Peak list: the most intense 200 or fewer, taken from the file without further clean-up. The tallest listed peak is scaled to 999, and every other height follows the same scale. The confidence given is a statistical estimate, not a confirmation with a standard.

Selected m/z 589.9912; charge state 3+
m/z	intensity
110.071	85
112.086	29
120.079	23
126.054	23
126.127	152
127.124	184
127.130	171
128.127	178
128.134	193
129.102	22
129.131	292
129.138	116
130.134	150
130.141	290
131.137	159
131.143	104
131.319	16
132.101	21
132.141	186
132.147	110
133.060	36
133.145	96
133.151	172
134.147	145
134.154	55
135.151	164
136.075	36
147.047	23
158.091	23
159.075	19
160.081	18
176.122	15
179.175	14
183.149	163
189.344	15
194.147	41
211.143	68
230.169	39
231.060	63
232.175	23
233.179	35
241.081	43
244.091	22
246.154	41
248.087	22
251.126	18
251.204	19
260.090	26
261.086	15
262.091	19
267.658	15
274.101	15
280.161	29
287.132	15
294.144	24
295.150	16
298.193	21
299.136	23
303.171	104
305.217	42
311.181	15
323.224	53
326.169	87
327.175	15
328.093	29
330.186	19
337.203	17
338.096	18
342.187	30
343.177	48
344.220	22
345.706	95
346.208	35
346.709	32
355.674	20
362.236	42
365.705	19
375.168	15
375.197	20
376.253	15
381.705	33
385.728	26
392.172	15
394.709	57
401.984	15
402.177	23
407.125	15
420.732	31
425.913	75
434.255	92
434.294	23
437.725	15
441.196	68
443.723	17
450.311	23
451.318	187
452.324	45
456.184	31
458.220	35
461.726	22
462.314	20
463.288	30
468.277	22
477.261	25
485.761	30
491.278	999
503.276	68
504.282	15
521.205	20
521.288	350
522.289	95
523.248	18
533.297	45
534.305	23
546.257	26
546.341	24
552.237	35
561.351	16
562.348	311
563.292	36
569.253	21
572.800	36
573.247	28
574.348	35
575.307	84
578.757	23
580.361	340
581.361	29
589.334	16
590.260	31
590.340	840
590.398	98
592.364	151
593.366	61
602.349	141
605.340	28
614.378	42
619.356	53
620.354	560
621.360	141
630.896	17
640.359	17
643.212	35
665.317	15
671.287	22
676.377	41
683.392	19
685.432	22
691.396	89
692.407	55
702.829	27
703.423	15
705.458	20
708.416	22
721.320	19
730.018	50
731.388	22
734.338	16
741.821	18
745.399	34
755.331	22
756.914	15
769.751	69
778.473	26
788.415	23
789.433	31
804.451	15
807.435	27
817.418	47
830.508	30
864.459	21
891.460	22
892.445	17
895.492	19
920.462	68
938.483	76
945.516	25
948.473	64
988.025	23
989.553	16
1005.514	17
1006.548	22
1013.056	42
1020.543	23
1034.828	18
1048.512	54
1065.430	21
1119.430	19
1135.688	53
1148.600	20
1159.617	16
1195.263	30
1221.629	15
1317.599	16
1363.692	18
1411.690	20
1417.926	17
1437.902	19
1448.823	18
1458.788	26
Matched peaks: 451.318 [y1], 580.361 [y2], 708.416 [y3], 938.483 [y5], 1148.600 [y7], 434.255 [b1], 521.288 [b2], 620.354 [b3], 945.516 [b6], 434.294 [y1-17], 562.348 [y2-18], 691.396 [y3-17], 345.706 [y3-18^2+], 920.462 [y5-18], 503.276 [b2-18], 602.349 [b3-18], 592.364 [a3], 326.169 [PLD internal], 441.196 [PLDD internal], 569.253 [PLDDQ internal], 126.127 [tag reporter], 127.124 [tag reporter], 127.130 [tag reporter], 128.127 [tag reporter], 128.134 [tag reporter], 129.131 [tag reporter], 129.138 [tag reporter], 130.134 [tag reporter], 130.141 [tag reporter], 131.137 [tag reporter], 131.143 [tag reporter], 132.141 [tag reporter], 132.147 [tag reporter], 133.145 [tag reporter], 133.151 [tag reporter], 134.147 [tag reporter], 134.154 [tag reporter], 135.151 [tag reporter], 327.175 [PLD internal 13C], 346.208 [y3-18^2+ 13C], 346.709 [y3-18^2+ 13C2], 452.324 [y1 13C], 504.282 [b2-18 13C], 522.289 [b2 13C], 581.361 [y2 13C], 593.366 [a3 13C], 621.360 [b3 13C]
Assignment: [+304.2071]-ESVPLDDQEK[+304.2071] (high, 99%)
Mods: a TMTpro tag on the N-terminus and a TMTpro tag on K10 | Monoisotopic mass: 1766.9547 Da | Precursor mass error: -1.7 ppm | Intensity explained: 50% | Bond coverage: 8 of 9 | Protein's organism: Homo sapiens | Observed mass: 1766.952 Da

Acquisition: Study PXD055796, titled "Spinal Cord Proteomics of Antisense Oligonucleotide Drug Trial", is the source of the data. Sample source (organism): Homo sapiens. Sample details: run type: fraction series; material: spinal cord tissue; extract: high-pH reversed-phase peptide fraction; fraction: 43. Peptides were produced with trypsin as the protease. The spectra come from Orbitrap Astral, and fragmentation was by HCD.